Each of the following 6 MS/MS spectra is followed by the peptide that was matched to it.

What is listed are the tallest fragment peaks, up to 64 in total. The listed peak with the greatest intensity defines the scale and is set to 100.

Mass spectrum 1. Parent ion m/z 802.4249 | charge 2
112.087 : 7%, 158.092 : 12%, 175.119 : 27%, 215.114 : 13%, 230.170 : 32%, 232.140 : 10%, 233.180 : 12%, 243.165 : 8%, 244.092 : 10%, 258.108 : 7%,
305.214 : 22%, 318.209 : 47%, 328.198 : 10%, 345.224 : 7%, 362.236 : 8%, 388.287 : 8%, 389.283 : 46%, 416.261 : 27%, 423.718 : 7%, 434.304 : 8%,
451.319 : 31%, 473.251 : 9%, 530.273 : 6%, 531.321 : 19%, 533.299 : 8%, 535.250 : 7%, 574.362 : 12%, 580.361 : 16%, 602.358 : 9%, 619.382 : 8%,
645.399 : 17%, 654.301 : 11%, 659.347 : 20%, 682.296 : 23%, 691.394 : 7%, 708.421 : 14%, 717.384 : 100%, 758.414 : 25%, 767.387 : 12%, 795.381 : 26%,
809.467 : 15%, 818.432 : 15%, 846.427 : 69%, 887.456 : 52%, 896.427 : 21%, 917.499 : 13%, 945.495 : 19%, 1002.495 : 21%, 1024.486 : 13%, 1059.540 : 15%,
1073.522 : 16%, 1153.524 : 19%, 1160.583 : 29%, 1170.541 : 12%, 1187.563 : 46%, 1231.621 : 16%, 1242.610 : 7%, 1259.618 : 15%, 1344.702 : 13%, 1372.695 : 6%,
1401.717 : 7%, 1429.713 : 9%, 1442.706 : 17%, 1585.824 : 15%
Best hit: [+304.2071]-GGGGC[+45.9877]LTQEK[+304.2071]
Conf.: fairly high
From protein: Ribose-5-phosphate isomerase (Rpia, P47968); Observed mass: 1602.835 Da
Peak assignments:
112.087 : 7% ?, 158.092 : 12% ?, 175.119 : 27% ?, 215.114 : 13% ?, 230.170 : 32% ?, 232.140 : 10% ?, 233.180 : 12% ?, 243.165 : 8% ?, 244.092 : 10% ?, 258.108 : 7% ?,
305.214 : 22% intact tag, 318.209 : 47% ?, 328.198 : 10% ?, 345.224 : 7% ?, 362.236 : 8% b1, 388.287 : 8% ?, 389.283 : 46% ?, 416.261 : 27% ?, 423.718 : 7% ?, 434.304 : 8% ?,
451.319 : 31% y1, 473.251 : 9% ?, 530.273 : 6% ?, 531.321 : 19% ?, 533.299 : 8% b4, 535.250 : 7% ?, 574.362 : 12% ?, 580.361 : 16% y2, 602.358 : 9% ?, 619.382 : 8% ?,
645.399 : 17% ?, 654.301 : 11% a5, 659.347 : 20% ?, 682.296 : 23% b5, 691.394 : 7% y3-NH3, 708.421 : 14% y3, 717.384 : 100% ?, 758.414 : 25% ?, 767.387 : 12% a6, 795.381 : 26% b6,
809.467 : 15% y4, 818.432 : 15% ?, 846.427 : 69% ?, 887.456 : 52% ?, 896.427 : 21% b7, 917.499 : 13% ?, 945.495 : 19% ?, 1002.495 : 21% ?, 1024.486 : 13% b8, 1059.540 : 15% ?,
1073.522 : 16% ?, 1153.524 : 19% b9, 1160.583 : 29% ?, 1170.541 : 12% ?, 1187.563 : 46% ?, 1231.621 : 16% ?, 1242.610 : 7% y9, 1259.618 : 15% ?, 1344.702 : 13% ?, 1372.695 : 6% ?,
1401.717 : 7% ?, 1429.713 : 9% ?, 1442.706 : 17% ?, 1585.824 : 15% ?

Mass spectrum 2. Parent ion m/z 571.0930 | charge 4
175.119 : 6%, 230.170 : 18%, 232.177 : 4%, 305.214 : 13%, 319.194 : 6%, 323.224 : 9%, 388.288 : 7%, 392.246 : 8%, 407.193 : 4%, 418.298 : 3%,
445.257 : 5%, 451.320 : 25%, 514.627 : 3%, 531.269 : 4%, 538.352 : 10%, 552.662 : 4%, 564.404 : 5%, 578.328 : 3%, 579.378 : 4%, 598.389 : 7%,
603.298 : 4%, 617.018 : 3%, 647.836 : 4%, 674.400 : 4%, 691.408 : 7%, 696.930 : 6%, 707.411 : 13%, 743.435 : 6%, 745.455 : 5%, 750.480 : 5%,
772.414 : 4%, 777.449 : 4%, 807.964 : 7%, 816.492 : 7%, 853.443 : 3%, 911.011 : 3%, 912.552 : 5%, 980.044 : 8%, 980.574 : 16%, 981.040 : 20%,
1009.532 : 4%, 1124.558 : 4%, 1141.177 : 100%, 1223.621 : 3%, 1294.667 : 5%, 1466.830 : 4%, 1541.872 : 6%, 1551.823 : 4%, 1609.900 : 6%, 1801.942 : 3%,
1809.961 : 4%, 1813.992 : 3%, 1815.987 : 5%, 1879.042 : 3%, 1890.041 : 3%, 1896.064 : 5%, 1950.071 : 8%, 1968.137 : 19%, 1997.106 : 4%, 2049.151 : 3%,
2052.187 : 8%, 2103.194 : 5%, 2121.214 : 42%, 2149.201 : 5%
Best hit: (+304.21)-IARDEGSK(+304.21)AFFK(+304.21)
Conf.: fairly high
Intensity explained: 35%; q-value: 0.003; From protein: ADP/ATP translocase 2 (Slc25a5, P51881); Observed mass: 2280.343 Da; Order taken from the database: A2-R3, D4-E5, G6-K8
Peak assignments:
175.119 : 6% ?, 230.170 : 18% ?, 232.177 : 4% ?, 305.214 : 13% intact tag, 319.194 : 6% ?, 323.224 : 9% b3²⁺, 388.288 : 7% ?, 392.246 : 8% ?, 407.193 : 4% ?, 418.298 : 3% b1,
445.257 : 5% b5²⁺, 451.320 : 25% y1, 514.627 : 3% ?, 531.269 : 4% ?, 538.352 : 10% ?, 552.662 : 4% ?, 564.404 : 5% ?, 578.328 : 3% ?, 579.378 : 4% ?, 598.389 : 7% y2,
603.298 : 4% ?, 617.018 : 3% ?, 647.836 : 4% ?, 674.400 : 4% ?, 691.408 : 7% ?, 696.930 : 6% y7²⁺, 707.411 : 13% ?, 743.435 : 6% b4-NH3, 745.455 : 5% y3, 750.480 : 5% ?,
772.414 : 4% ?, 777.449 : 4% ?, 807.964 : 7% ?, 816.492 : 7% y4, 853.443 : 3% ?, 911.011 : 3% ?, 912.552 : 5% ?, 980.044 : 8% ?, 980.574 : 16% ?, 981.040 : 20% ?,
1009.532 : 4% ?, 1124.558 : 4% ?, 1141.177 : 100% p²⁺, 1223.621 : 3% ?, 1294.667 : 5% ?, 1466.830 : 4% ?, 1541.872 : 6% ?, 1551.823 : 4% ?, 1609.900 : 6% ?, 1801.942 : 3% ?,
1809.961 : 4% ?, 1813.992 : 3% b11-NH3, 1815.987 : 5% ?, 1879.042 : 3% ?, 1890.041 : 3% ?, 1896.064 : 5% ?, 1950.071 : 8% ?, 1968.137 : 19% ?, 1997.106 : 4% ?, 2049.151 : 3% ?,
2052.187 : 8% ?, 2103.194 : 5% ?, 2121.214 : 42% ?, 2149.201 : 5% ?

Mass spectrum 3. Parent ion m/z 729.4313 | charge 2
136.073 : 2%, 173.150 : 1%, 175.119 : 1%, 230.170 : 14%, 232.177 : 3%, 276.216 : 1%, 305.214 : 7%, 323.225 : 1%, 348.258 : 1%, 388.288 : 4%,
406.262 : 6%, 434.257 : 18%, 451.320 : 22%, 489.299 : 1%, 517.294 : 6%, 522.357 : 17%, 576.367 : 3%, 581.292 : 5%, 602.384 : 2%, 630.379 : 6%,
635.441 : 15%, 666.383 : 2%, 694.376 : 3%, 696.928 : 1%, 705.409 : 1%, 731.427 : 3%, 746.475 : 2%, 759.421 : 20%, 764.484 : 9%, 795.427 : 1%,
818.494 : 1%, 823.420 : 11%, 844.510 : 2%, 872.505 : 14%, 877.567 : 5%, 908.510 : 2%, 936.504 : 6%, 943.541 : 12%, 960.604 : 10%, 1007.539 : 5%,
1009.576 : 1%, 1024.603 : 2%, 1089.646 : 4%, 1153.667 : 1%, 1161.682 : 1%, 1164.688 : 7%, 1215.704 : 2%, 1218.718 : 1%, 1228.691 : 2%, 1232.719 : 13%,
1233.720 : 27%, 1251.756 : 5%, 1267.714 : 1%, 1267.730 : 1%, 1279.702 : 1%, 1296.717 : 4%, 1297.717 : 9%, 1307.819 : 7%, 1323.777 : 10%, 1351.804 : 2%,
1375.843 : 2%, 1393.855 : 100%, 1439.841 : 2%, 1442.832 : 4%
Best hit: (+304.21)-EM(+15.99)LELAK(+304.21)
Conf.: high
Intensity explained: 45%; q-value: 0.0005; From protein: 26S proteasome non-ATPase regulatory subunit 14 (Psmd14, O35593); Observed mass: 1456.848 Da; Order taken from the database: none
Peak assignments:
136.073 : 2% ?, 173.150 : 1% ?, 175.119 : 1% ?, 230.170 : 14% ?, 232.177 : 3% ?, 276.216 : 1% ?, 305.214 : 7% intact tag, 323.225 : 1% ?, 348.258 : 1% ?, 388.288 : 4% ?,
406.262 : 6% a1, 434.257 : 18% b1, 451.320 : 22% y1, 489.299 : 1% ?, 517.294 : 6% b2-CH4SO, 522.357 : 17% y2, 576.367 : 3% ?, 581.292 : 5% b2, 602.384 : 2% ?, 630.379 : 6% b3-CH4SO,
635.441 : 15% y3, 666.383 : 2% a3, 694.376 : 3% b3, 696.928 : 1% ?, 705.409 : 1% ?, 731.427 : 3% ?, 746.475 : 2% y4-H2O, 759.421 : 20% b4-CH4SO, 764.484 : 9% y4, 795.427 : 1% a4,
818.494 : 1% ?, 823.420 : 11% b4, 844.510 : 2% ?, 872.505 : 14% b5-CH4SO, 877.567 : 5% y5, 908.510 : 2% a5, 936.504 : 6% b5, 943.541 : 12% b6-CH4SO, 960.604 : 10% y6-CH4SO, 1007.539 : 5% b6,
1009.576 : 1% ?, 1024.603 : 2% y6, 1089.646 : 4% ?, 1153.667 : 1% ?, 1161.682 : 1% ?, 1164.688 : 7% ?, 1215.704 : 2% ?, 1218.718 : 1% ?, 1228.691 : 2% ?, 1232.719 : 13% ?,
1233.720 : 27% ?, 1251.756 : 5% ?, 1267.714 : 1% ?, 1267.730 : 1% ?, 1279.702 : 1% ?, 1296.717 : 4% ?, 1297.717 : 9% ?, 1307.819 : 7% ?, 1323.777 : 10% ?, 1351.804 : 2% ?,
1375.843 : 2% ?, 1393.855 : 100% ?, 1439.841 : 2% ?, 1442.832 : 4% ?

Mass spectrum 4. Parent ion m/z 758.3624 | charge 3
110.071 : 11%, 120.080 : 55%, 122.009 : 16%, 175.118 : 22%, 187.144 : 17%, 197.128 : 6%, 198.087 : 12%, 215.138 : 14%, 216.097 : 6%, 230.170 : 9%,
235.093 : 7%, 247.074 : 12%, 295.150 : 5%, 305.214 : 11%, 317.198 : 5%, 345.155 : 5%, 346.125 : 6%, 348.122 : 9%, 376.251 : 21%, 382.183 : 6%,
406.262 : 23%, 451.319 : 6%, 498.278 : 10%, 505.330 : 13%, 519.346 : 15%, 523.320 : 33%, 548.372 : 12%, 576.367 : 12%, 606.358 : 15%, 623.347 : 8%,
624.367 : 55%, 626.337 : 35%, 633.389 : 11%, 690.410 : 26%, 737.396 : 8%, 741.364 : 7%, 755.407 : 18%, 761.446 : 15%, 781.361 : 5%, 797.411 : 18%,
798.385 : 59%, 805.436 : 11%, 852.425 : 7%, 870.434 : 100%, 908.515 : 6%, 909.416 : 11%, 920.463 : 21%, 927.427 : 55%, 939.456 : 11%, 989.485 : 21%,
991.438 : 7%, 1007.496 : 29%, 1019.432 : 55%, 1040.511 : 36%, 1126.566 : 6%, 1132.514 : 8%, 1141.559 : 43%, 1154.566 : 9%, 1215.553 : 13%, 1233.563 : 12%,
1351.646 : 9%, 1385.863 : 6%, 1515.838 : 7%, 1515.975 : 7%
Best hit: [+304.2071]-AFTMDC[+45.9877]ITLEGDQVSHR
Conf.: fairly high
From protein: Structural maintenance of chromosomes protein 3 (Smc3, Q9CW03); Observed mass: 2272.065 Da
Peak assignments:
110.071 : 11% immonium H, 120.080 : 55% immonium F, 122.009 : 16% ?, 175.118 : 22% y1, 187.144 : 17% internal-IT-CO, 197.128 : 6% internal-IT-H2O, 198.087 : 12% ?, 215.138 : 14% internal-IT, 216.097 : 6% ?, 230.170 : 9% ?,
235.093 : 7% ?, 247.074 : 12% internal-MD, 295.150 : 5% y2-NH3, 305.214 : 11% intact tag, 317.198 : 5% ?, 345.155 : 5% ?, 346.125 : 6% ?, 348.122 : 9% internal-TMD, 376.251 : 21% b1, 382.183 : 6% y3-NH3,
406.262 : 23% ?, 451.319 : 6% ?, 498.278 : 10% y4, 505.330 : 13% ?, 519.346 : 15% ?, 523.320 : 33% b2, 548.372 : 12% ?, 576.367 : 12% ?, 606.358 : 15% b3-H2O, 623.347 : 8% ?,
624.367 : 55% b3, 626.337 : 35% y5, 633.389 : 11% ?, 690.410 : 26% ?, 737.396 : 8% b4-H2O, 741.364 : 7% y6, 755.407 : 18% b4, 761.446 : 15% ?, 781.361 : 5% y7-NH3, 797.411 : 18% ?,
798.385 : 59% y7, 805.436 : 11% ?, 852.425 : 7% b5-H2O, 870.434 : 100% b5, 908.515 : 6% ?, 909.416 : 11% y8-H2O, 920.463 : 21% ?, 927.427 : 55% y8, 939.456 : 11% ?, 989.485 : 21% ?,
991.438 : 7% a6, 1007.496 : 29% ?, 1019.432 : 55% b6, 1040.511 : 36% y9, 1126.566 : 6% ?, 1132.514 : 8% b7, 1141.559 : 43% y10, 1154.566 : 9% ?, 1215.553 : 13% b8-H2O, 1233.563 : 12% b8,
1351.646 : 9% ?, 1385.863 : 6% ?, 1515.838 : 7% ?, 1515.975 : 7% ?

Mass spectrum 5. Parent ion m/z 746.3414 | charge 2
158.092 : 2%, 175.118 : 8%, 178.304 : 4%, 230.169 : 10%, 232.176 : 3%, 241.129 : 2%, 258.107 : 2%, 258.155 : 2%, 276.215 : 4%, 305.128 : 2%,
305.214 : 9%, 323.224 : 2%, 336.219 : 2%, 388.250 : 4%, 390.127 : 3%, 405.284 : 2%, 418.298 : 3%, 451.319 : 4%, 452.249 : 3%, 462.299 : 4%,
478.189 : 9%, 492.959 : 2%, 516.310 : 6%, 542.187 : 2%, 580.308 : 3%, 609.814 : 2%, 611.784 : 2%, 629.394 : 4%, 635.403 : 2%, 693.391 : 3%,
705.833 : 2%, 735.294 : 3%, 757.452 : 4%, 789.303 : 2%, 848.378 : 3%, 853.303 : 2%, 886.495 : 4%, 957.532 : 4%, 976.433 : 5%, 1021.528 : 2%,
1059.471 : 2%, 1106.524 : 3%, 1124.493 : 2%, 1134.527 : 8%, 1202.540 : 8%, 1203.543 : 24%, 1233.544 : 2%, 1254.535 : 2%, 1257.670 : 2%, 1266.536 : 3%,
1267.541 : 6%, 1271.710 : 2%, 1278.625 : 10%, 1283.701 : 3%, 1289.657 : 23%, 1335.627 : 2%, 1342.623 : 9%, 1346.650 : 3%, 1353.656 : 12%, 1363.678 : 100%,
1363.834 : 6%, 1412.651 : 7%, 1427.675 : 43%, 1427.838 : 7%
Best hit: [+304.2071]-M[+15.9949]QLQEAC[+45.9877]M[+15.9949]R
Conf.: fairly high
From protein: Tripartite motif-containing protein 72 (Trim72, Q1XH17); Observed mass: 1490.668 Da
Peak assignments:
158.092 : 2% y1-NH3, 175.118 : 8% y1, 178.304 : 4% ?, 230.169 : 10% ?, 232.176 : 3% ?, 241.129 : 2% ?, 258.107 : 2% ?, 258.155 : 2% y2-CH4SO, 276.215 : 4% ?, 305.128 : 2% y2-NH3,
305.214 : 9% intact tag, 323.224 : 2% ?, 336.219 : 2% ?, 388.250 : 4% ?, 390.127 : 3% ?, 405.284 : 2% ?, 418.298 : 3% ?, 451.319 : 4% ?, 452.249 : 3% b1, 462.299 : 4% ?,
478.189 : 9% y4-CH4SO, 492.959 : 2% ?, 516.310 : 6% b2-CH4SO, 542.187 : 2% y4, 580.308 : 3% b2, 609.814 : 2% ?, 611.784 : 2% ?, 629.394 : 4% b3-CH4SO, 635.403 : 2% ?, 693.391 : 3% b3,
705.833 : 2% ?, 735.294 : 3% y6-CH4SO, 757.452 : 4% b4-CH4SO, 789.303 : 2% ?, 848.378 : 3% y7-CH4SO, 853.303 : 2% ?, 886.495 : 4% b5-CH4SO, 957.532 : 4% b6-CH4SO, 976.433 : 5% y8-CH4SO, 1021.528 : 2% b6,
1059.471 : 2% ?, 1106.524 : 3% b7-CH4SO, 1124.493 : 2% ?, 1134.527 : 8% ?, 1202.540 : 8% ?, 1203.543 : 24% ?, 1233.544 : 2% ?, 1254.535 : 2% ?, 1257.670 : 2% ?, 1266.536 : 3% ?,
1267.541 : 6% ?, 1271.710 : 2% ?, 1278.625 : 10% ?, 1283.701 : 3% ?, 1289.657 : 23% ?, 1335.627 : 2% ?, 1342.623 : 9% ?, 1346.650 : 3% ?, 1353.656 : 12% ?, 1363.678 : 100% ?,
1363.834 : 6% ?, 1412.651 : 7% ?, 1427.675 : 43% ?, 1427.838 : 7% ?

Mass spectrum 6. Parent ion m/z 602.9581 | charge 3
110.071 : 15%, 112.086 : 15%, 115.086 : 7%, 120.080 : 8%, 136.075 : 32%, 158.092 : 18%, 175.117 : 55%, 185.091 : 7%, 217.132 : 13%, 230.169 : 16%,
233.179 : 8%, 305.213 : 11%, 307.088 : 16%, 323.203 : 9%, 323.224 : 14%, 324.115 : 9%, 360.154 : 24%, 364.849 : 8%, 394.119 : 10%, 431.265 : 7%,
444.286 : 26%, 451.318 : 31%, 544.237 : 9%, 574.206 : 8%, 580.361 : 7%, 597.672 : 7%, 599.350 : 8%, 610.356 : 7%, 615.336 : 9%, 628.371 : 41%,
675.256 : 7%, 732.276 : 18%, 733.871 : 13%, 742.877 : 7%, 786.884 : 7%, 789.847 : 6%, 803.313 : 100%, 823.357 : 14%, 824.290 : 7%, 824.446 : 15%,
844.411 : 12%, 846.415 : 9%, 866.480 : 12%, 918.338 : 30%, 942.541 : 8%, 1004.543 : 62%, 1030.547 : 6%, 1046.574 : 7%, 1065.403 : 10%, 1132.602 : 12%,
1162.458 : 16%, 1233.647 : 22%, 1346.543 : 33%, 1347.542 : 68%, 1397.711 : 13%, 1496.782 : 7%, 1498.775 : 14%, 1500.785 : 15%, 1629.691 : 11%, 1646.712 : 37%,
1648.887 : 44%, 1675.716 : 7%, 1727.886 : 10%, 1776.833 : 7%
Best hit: [+304.2071]-RPSPFDAGTYSC[+45.9877]R
Conf.: fairly high
From protein: Myosin-binding protein C, fast-type (Mybpc2, Q5XKE0); Observed mass: 1805.852 Da
Peak assignments:
110.071 : 15% ?, 112.086 : 15% immonium R-NH3, 115.086 : 7% ?, 120.080 : 8% immonium F, 136.075 : 32% immonium Y, 158.092 : 18% y1-NH3, 175.117 : 55% y1, 185.091 : 7% internal-PS, 217.132 : 13% ?, 230.169 : 16% ?,
233.179 : 8% ?, 305.213 : 11% intact tag, 307.088 : 16% y2-NH3, 323.203 : 9% b3²⁺, 323.224 : 14% ?, 324.115 : 9% y2, 360.154 : 24% internal-PFD, 364.849 : 8% ?, 394.119 : 10% y3-NH3, 431.265 : 7% ?,
444.286 : 26% ?, 451.318 : 31% ?, 544.237 : 9% internal-PSPFD, 574.206 : 8% y4, 580.361 : 7% ?, 597.672 : 7% ?, 599.350 : 8% ?, 610.356 : 7% ?, 615.336 : 9% ?, 628.371 : 41% b3-NH3,
675.256 : 7% y5, 732.276 : 18% y6, 733.871 : 13% ?, 742.877 : 7% ?, 786.884 : 7% ?, 789.847 : 6% ?, 803.313 : 100% y7, 823.357 : 14% ?, 824.290 : 7% ?, 824.446 : 15% ?,
844.411 : 12% ?, 846.415 : 9% ?, 866.480 : 12% ?, 918.338 : 30% y8, 942.541 : 8% ?, 1004.543 : 62% b6, 1030.547 : 6% ?, 1046.574 : 7% ?, 1065.403 : 10% y9, 1132.602 : 12% b8,
1162.458 : 16% y10, 1233.647 : 22% b9, 1346.543 : 33% y12, 1347.542 : 68% ?, 1397.711 : 13% ?, 1496.782 : 7% ?, 1498.775 : 14% ?, 1500.785 : 15% ?, 1629.691 : 11% ?, 1646.712 : 37% ?,
1648.887 : 44% ?, 1675.716 : 7% ?, 1727.886 : 10% ?, 1776.833 : 7% ?

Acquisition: The sample is from Mus musculus. The proteins underwent trypsin digestion. Data acquired on Orbitrap Fusion Lumos.